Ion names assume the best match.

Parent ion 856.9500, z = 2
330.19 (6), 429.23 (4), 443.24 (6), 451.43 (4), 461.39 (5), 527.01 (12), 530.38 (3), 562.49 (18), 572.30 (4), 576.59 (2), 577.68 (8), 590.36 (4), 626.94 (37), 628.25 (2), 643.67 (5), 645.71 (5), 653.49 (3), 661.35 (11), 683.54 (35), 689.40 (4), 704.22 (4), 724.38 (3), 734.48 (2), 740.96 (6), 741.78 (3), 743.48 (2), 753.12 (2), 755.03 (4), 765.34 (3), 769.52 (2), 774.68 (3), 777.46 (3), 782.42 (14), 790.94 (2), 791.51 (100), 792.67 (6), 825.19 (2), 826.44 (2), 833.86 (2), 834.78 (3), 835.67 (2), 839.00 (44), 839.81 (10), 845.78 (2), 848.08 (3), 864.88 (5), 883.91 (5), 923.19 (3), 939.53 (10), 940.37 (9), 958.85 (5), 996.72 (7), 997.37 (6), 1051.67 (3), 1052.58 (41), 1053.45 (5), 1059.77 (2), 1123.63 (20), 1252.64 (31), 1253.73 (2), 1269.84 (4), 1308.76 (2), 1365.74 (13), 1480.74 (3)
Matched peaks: 461.39 is y4, 590.36 is y5, 661.35 is y6, 939.53 is b6, 1052.58 is b7, 1123.63 is b8, 1252.64 is b9, 1365.74 is b10, 1480.74 is b11, 330.19 is y3-18, 443.24 is y4-18, 572.30 is y5-18, 848.08 is precursor-18^2, 1053.45 is b7 iso1, 1253.73 is b9 iso1
Proposed peptide: (+304.21)-TAFDEAIAELDTL
P(correct): 99%
Modified residues: a TMTpro tag on the N-terminus | Monoisotopic mass: 1711.8841 Da | Precursor mass error: +0.8 ppm | Bond coverage: 6 of 12 | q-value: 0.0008 | Precursor neutral mass: 1711.885 Da | Cleavage: one end was not made by the enzyme | Order taken from the database: T1-A6, T12-L13

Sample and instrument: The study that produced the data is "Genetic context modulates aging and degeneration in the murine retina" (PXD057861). The sample was prepared from Mus musculus. Sample conditions: material: retina; mixed conditions: nine mouse strains at 4, 12 and 18 months, both sexes, plus pooled carrier channel. Protein cleavage by trypsin. The fragmentation method was CID, and the measurements were made on Orbitrap Eclipse. MS2 resolution: low (0.5 m/z tolerance).